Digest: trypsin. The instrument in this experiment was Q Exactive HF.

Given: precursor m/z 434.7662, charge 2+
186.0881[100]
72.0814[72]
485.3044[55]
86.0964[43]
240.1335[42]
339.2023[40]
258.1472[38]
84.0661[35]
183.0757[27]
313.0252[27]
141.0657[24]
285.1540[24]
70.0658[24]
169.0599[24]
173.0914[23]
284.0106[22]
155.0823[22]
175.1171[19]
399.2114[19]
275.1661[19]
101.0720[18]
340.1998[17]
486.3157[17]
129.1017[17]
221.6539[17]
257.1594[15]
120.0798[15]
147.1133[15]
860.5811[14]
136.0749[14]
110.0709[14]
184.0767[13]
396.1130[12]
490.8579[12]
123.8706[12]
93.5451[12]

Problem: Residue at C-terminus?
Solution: Lysine [K].

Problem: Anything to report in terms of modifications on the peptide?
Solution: No reportable modification.

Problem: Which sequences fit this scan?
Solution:
1. ANVVPIQK (0.98)

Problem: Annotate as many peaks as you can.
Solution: 147.1133 (y1), 275.1661 (y2), 485.3044 (y4), 186.0881 (b2), 285.1540 (b3), 129.1017 (y1-H2O), 258.1472 (y2-NH3), 169.0599 (b2-NH3), 257.1594 (a3), 339.2023 (int(PIQ)), 70.0658 (P immonium), 72.0814 (V immonium), 86.0964 (L/I immonium)

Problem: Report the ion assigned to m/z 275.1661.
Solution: The peak at m/z 275.1661 is assigned to y2, which represents the last 2 residues (QK), charge 1+.

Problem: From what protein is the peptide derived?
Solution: PTS system mannose-specific EIIAB component (manL, A0A0H2ZLY8, Streptococcus pneumoniae), residues 223 to 230.

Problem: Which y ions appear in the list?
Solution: y1, y2 and y4.